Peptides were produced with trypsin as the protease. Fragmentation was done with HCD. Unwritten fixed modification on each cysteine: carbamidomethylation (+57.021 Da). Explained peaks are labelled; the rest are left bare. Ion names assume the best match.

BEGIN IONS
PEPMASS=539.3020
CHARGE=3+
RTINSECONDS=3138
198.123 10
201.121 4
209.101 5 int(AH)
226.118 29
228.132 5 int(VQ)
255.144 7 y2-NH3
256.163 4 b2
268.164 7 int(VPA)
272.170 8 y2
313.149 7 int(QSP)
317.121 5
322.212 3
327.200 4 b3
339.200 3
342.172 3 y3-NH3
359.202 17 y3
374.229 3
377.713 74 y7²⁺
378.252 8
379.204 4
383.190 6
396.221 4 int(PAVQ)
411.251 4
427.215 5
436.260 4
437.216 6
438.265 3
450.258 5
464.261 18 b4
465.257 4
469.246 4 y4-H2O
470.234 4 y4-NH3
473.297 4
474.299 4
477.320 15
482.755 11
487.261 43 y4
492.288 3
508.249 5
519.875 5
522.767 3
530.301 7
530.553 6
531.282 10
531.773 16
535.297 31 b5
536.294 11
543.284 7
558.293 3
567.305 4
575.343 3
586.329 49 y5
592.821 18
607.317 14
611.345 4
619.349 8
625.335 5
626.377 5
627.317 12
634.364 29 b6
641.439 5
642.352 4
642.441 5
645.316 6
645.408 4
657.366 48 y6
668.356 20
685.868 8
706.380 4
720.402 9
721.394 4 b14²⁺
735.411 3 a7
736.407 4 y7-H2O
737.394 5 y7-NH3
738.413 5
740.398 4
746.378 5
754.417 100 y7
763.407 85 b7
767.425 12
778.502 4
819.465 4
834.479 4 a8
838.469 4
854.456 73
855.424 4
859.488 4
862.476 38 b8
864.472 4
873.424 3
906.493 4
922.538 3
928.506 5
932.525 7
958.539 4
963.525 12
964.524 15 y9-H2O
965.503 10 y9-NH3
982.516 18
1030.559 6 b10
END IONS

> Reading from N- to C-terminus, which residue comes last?
Arginine (R).

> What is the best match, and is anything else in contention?
(carb)-IVAHAVEVPAVQSPR (99%)